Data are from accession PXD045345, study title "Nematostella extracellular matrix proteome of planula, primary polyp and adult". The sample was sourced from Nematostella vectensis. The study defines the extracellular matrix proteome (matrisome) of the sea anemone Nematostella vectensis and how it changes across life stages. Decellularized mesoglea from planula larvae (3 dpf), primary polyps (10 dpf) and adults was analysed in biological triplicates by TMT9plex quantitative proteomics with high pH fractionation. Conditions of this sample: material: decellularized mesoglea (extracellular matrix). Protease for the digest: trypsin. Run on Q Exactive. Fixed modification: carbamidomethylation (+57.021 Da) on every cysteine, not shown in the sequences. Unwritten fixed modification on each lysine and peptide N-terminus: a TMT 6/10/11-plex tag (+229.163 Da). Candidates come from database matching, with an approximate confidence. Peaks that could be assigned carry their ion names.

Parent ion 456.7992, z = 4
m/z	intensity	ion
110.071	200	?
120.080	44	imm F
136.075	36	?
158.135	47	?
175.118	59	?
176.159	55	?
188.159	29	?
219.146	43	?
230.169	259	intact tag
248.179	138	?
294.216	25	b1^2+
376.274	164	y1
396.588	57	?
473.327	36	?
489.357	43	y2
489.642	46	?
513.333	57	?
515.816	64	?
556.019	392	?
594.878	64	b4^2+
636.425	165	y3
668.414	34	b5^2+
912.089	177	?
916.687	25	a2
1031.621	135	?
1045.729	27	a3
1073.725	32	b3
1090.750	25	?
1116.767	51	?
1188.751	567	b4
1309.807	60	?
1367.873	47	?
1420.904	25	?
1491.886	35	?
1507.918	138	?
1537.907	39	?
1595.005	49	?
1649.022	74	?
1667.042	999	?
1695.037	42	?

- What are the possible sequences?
  KKEDFLK
Confidence: 0.99

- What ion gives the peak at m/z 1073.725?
  The peak at m/z 1073.725 belongs to b3, i.e. the first 3 residues (KKE), charge 1+.

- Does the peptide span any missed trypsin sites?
  The missed-cleavage count is 2, with no cut after K1 and K2.

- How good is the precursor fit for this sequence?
  Theoretical m/z = 456.7996, thus error = -0.8 ppm.